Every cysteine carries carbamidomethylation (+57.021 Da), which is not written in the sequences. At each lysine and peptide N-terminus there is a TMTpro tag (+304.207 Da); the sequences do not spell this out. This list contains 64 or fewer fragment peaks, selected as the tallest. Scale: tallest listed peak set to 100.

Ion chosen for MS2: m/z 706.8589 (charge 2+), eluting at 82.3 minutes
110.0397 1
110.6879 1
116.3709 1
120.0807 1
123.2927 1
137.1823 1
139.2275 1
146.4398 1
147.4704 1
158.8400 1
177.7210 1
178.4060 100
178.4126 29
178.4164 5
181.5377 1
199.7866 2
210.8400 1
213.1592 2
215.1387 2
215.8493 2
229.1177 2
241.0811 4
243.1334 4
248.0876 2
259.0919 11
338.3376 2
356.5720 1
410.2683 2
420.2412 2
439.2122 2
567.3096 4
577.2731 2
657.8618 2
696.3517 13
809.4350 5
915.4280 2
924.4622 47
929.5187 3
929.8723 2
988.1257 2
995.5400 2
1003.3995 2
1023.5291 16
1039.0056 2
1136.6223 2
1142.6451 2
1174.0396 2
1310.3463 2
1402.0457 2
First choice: DFELDVLEE
Posterior probability: 99%
Mods: only the fixed ones
Monoisotopic mass: 1411.7043 Da
Error: -0.8 ppm
Intensity explained: 34%
Backbone bonds with an ion: 7 of 8
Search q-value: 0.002
From protein: Dolichyl-diphosphooligosaccharide--protein glycosyltransferase subunit STT3A (STT3A, P46977)
Protein's organism: Homo sapiens
Termini: one end was not made by the enzyme
Residues whose order the peaks leave open: none
Explained peaks: 924.46 [b5] | 1023.53 [b6] | 696.35 [b3] | 259.09 [y2-H2O] | 809.44 [b4] | 567.31 [b2] | 420.24 [b1] | 995.54 [a6] | 1136.62 [b7] | 120.08 [imm. F]

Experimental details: The sample material stems from Homo sapiens. Experimental condition: strain: HCT116; material: cell lysate; extract: soluble fraction after 48-58 °C heat gradient; multiplexed treatments: water control, O-acetyl-ADP-ribose, ADP-ribose, nicotinamide, NAD, AMP (1 mM each). The proteins had been digested by trypsin. Acquired on Orbitrap Fusion Lumos with HCD.